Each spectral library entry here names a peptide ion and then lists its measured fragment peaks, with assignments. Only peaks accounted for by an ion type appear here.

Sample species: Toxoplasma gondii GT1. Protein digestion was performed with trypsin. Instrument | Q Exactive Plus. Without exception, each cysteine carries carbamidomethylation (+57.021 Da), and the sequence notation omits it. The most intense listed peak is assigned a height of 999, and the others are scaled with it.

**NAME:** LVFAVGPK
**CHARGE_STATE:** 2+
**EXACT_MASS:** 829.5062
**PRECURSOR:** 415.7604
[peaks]
70.066; 133 immonium P / 72.081; 331 immonium V / 84.081; 59 immonium K-NH3 / 86.097; 999 immonium L/I / 120.081; 117 immonium F /
127.086; 10 internal GP-CO / 129.102; 83 y1-H2O / 130.086; 19 y1-NH3 / 147.113; 46 y1 / 155.081; 27 internal GP /
185.165; 784 a2 / 191.117; 20 internal FA-CO / 213.159; 145 b2 / 219.113; 43 internal FA / 226.154; 42 y2-H2O /
244.165; 126 y2 / 301.186; 265 y3 / 318.179; 11 internal VFA / 400.254; 152 y4 / 471.291; 93 y5 /
618.359; 616 y6 / 717.428; 75 y7
$$$$
Certainty: 0.99